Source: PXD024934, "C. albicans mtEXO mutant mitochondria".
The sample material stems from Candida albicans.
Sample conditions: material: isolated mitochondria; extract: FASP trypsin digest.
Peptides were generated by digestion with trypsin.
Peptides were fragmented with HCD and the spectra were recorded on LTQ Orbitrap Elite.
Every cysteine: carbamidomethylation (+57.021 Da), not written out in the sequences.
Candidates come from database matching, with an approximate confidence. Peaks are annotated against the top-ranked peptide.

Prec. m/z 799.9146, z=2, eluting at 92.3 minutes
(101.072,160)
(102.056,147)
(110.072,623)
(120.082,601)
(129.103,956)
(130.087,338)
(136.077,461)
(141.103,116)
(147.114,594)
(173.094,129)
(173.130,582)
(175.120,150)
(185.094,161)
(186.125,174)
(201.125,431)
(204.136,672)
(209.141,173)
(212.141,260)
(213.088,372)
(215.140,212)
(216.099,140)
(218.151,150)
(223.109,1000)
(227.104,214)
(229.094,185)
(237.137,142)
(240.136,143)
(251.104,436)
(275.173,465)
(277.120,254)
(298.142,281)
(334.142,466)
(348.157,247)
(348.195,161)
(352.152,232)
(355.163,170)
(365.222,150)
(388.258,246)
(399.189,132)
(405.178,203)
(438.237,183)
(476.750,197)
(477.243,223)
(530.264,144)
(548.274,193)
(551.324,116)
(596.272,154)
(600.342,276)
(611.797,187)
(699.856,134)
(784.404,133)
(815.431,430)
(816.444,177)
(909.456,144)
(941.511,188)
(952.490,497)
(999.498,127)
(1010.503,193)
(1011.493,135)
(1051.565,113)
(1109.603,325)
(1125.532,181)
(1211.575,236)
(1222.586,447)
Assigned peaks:
* 147.114 = y1 +K
* 204.136 = y2 +G
* 275.173 = y3 +A
* 388.258 = y4 +I
* 600.342 = y6 +PD
* 815.431 = y9 +GSA
* 952.490 = y10 +H
* 476.750 = y10^2
* 1051.565 = y11 +V
* 699.856 = y14^2 +FEA
* 201.125 = b2 +SI
* 348.195 = b3 +F
* 548.274 = b5 +EA
* 784.404 = b7 +VH
* 999.498 = b10 +GSA
* 1211.575 = b12 +PD
* 129.103 = y1-18
* 130.087 = y1-17
* 186.125 = y2-18
* 530.264 = b5-18
* 173.130 = a2
* 185.094 = internal-PD-28
* 209.141 = internal-VH-28
* 213.088 = internal-PD
* 216.099 = internal-GSA
* 237.137 = internal-VH
* 277.120 = internal-FE
* 348.157 = internal-FEA
* 102.056 = imm(E)
* 110.072 = imm(H)
* 120.082 = imm(F)
ID: SIFEAVHGSAPDIAGK
Probability correct: 99%
Precursor mass error: +2.9 ppm | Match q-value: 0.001 | Neutral mass: 1597.815 Da | Specificity: one end was not made by the enzyme